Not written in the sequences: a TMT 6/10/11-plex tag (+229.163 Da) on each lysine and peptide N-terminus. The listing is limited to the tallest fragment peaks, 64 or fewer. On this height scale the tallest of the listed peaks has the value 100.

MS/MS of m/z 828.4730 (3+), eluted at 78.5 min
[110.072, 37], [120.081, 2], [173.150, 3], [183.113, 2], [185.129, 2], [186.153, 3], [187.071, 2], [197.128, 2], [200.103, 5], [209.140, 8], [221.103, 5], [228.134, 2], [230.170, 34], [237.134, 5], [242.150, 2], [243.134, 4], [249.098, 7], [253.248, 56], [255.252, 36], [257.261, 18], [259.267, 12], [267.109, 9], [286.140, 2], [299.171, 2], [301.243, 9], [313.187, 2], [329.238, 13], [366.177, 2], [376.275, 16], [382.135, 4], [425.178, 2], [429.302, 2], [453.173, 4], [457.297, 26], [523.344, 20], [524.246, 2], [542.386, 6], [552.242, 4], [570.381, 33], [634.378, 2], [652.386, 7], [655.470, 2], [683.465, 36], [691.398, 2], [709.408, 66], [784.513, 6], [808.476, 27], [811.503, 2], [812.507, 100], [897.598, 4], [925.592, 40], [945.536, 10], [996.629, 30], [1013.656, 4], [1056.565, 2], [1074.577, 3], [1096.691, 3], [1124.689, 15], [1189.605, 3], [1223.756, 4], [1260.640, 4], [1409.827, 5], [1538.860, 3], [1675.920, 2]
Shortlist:
1) VQLLEIAQVADEHVGEFK (99%)
Modified residues: only the fixed ones
Calculated monoisotopic mass: 2482.3837 Da
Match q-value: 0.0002
Source protein: UTP--glucose-1-phosphate uridylyltransferase (KIW84_021447, A0A9D4Y9Y0)
Residues: 269-286
Neutral mass: 2482.397 Da
Residues the ladder does not order: none
Peak identities: imm(H) 110.072, imm(F) 120.081, internal IA 185.129, internal AD 187.071, internal AQ 200.103, internal HV-CO 209.140, internal QV 228.134, whole tag 230.170, internal HV 237.134, internal QL 242.150, internal LE 243.134, internal EH-H2O 249.098, internal EH 267.109, internal VAD 286.140, internal AQV 299.171, a1 301.243, internal IAQ 313.187, b1 329.238, internal EHV 366.177, y1 376.275, internal DEH 382.135, a2 429.302, internal ADEH 453.173, b2 457.297, y2 523.344, a3 542.386, b3 570.381, y3-H2O 634.378, y3 652.386, a4 655.470, b4 683.465, y4-H2O 691.398, y4 709.408, a5 784.513, y5 808.476, b5 812.507, a6 897.598, b6 925.592, y6 945.536, b7 996.629, y7-H2O 1056.565, y7 1074.577, a8 1096.691, b8 1124.689, y8 1189.605, b9 1223.756, y9 1260.640, b11 1409.827, b12 1538.860, b13 1675.920

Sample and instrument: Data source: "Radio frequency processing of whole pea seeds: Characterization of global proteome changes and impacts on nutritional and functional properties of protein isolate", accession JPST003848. Sample organism: Lathyrus oleraceus subsp. oleraceus. The sample: material: seed protein isolate. Proteins were cut into peptides with trypsin. Instrument = Q Exactive.